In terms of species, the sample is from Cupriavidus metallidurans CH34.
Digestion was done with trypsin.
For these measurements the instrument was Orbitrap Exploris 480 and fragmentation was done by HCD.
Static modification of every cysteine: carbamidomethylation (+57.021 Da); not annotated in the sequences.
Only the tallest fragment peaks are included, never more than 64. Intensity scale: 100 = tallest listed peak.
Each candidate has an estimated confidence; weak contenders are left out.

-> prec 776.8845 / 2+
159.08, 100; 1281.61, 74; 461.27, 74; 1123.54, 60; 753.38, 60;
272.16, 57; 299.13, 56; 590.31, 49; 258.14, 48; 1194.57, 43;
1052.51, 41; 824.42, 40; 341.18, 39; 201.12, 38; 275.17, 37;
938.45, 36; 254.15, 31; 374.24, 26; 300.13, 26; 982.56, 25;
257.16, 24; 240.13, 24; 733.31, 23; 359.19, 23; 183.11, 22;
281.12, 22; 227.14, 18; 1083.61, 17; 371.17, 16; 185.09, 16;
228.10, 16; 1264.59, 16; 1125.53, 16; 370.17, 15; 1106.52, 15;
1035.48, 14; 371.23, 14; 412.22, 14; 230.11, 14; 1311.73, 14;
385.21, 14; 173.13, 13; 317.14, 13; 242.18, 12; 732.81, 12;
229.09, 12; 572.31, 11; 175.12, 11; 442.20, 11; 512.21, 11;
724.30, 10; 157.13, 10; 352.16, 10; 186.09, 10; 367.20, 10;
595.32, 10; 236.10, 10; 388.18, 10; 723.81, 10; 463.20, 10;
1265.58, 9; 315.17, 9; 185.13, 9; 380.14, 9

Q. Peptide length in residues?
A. A total of 15 residues.

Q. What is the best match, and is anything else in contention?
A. SAISAANNAYESVQK
Assignment confidence: secure

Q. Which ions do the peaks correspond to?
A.
ion	m/z
AI-CO internal	157.13
b2	159.08
IS-CO internal	173.13
IS-H2O internal	183.11
AI internal	185.13
AN internal	186.09
IS internal	201.12
NN internal	229.09
SAA internal	230.11
b3-H2O	254.15
y2-H2O	257.16
y2-NH3	258.14
b3	272.16
y2	275.17
ANN internal	300.13
SVQ internal	315.17
b4-H2O	341.18
b4	359.19
y3	374.24
YES internal	380.14
b5-H2O	412.22
y4	461.27
NNAY internal	463.20
y5-H2O	572.31
y5	590.31
y6	753.38
y7	824.42
y8	938.45
y9-NH3	1035.48
y9	1052.51
y10-NH3	1106.52
y10	1123.54
y11	1194.57
y12	1281.61

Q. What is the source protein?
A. Phasin (PHA-granule associated protein) (phaP, Q1LP40), residues 136 to 150.

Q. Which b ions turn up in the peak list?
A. b2, b3 and b4.

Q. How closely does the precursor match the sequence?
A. The calculated m/z equals 776.8837; accordingly, the error equals +1.0 ppm.

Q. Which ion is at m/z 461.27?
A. That's y4 at m/z 461.27, in other words the last 4 residues (SVQK), charge 1+.